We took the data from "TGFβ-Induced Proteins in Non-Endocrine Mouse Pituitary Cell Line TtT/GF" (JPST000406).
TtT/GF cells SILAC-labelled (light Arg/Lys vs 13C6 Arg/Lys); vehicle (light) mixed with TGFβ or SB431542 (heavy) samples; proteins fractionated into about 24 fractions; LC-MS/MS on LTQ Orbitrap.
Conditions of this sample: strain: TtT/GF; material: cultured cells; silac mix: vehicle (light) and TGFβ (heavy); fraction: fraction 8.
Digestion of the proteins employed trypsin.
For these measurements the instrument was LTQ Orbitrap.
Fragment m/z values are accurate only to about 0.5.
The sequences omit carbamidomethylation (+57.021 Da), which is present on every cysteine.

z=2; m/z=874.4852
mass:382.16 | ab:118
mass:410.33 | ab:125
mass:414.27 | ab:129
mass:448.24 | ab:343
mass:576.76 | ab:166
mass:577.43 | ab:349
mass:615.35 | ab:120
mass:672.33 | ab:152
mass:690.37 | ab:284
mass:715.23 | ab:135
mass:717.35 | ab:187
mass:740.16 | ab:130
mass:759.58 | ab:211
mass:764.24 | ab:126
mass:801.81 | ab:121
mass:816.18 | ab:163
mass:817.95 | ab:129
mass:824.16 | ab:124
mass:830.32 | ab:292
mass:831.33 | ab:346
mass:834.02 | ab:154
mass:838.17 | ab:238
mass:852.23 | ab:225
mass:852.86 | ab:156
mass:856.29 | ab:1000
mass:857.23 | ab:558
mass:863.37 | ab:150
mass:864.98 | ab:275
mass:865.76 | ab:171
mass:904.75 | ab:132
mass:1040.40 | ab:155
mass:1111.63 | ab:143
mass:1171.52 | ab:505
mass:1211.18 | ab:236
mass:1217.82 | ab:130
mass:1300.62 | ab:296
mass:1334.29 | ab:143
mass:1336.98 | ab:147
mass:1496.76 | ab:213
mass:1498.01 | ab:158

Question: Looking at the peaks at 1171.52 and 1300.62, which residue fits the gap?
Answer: Observed 129.10, residue mass 129.04, matched to glutamate (E).

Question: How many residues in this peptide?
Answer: The peptide is 15 residues long.

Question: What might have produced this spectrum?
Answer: IHYLDTTTLIEPVAR(+6) - 0.99

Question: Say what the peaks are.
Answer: 414.27 -> b(3), 448.24 -> y(4), 577.43 -> y(5), 672.33 -> y(6)-18, 690.37 -> y(6), 817.95 -> y(14)^2+, 1040.40 -> b(9)-18, 1171.52 -> b(10), 1300.62 -> b(11), 1496.76 -> b(13)

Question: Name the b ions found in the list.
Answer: b3, b10, b11 and b13.

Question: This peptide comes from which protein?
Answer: Adapter molecule crk (Crk, Q64010), residues 106 to 120.